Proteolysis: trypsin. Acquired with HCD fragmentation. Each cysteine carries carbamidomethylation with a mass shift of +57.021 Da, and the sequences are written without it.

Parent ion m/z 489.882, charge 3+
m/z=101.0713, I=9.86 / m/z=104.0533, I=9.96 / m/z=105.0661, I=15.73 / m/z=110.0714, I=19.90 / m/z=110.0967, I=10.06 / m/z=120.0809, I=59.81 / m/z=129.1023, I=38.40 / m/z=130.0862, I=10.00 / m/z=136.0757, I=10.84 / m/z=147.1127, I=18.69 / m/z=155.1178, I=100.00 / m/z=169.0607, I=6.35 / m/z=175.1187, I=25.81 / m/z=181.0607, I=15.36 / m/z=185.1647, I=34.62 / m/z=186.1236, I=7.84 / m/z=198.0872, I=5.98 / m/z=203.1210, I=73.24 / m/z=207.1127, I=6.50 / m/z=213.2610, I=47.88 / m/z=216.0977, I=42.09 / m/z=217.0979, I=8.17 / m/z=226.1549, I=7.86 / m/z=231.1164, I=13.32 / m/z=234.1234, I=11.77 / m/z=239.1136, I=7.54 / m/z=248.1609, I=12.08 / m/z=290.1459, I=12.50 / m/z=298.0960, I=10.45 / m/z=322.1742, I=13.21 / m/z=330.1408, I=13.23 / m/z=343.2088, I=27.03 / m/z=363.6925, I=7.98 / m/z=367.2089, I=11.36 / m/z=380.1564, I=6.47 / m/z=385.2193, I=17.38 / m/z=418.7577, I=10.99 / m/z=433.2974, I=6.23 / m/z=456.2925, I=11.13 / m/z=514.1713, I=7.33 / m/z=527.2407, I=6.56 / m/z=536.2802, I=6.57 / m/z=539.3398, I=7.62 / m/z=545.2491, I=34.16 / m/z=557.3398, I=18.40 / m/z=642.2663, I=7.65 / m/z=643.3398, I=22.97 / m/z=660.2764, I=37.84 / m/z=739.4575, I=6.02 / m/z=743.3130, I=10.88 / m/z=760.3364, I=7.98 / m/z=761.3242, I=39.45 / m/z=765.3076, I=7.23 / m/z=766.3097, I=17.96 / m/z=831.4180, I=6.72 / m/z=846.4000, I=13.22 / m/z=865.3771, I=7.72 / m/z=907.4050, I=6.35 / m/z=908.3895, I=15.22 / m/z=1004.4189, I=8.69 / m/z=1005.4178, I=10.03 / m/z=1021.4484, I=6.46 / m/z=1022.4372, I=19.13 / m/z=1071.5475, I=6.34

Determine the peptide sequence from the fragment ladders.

The uncharged mass of the precursor at m/z 489.882 (3+) is 1466.624 Da.

y-ion ladder, read starting at the C-terminus, from H2O plus a proton (19.018):
y1 147.1127: +128.0949 = K
y2 248.1609: +101.0482 = T
y3 385.2193: +137.0584 = H
y4 545.2491: +160.0298 = C(+57.02)
y5 660.2764: +115.0273 = possibly D
y6 761.3242: +101.0478 = T
y7 908.3895: +147.0653 = F
y8 1022.4372: +114.0477 = N
Step from the final y ion to the whole peptide (MH+): 445.19 = an unassigned stretch

Sequence with mass gaps: <gap 445.19>NFT<gap 115.0273>CHTK.

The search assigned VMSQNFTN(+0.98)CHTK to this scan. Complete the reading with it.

445.19 Da is VMSQ, whose residues add up to 445.200.
115.0273 Da is N(+0.98), whose residues add up to 115.027.
Total: 1466.628 Da calculated, 1466.624 Da from the precursor.

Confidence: 0.99
Fragment annotation: 203.12: a2, 120.08: imm. F, 761.32: y6, 129.10: y1-H2O, 660.28: y5, 545.25: y4, 110.07: imm. H, 1022.44: y8, 147.11: y1, 385.22: y3, 908.39: y7, 231.12: b2, 330.14: int. SQN, 248.16: y2, 367.21: y3-H2O, 743.31: y6-H2O, 1005.42: y8-NH3, 130.09: y1-NH3, 104.05: imm. M, 101.07: imm. Q, 1004.42: y8-H2O, 642.27: y5-H2O, 514.17: int. TN(+0.98)CH, 527.24: y4-H2O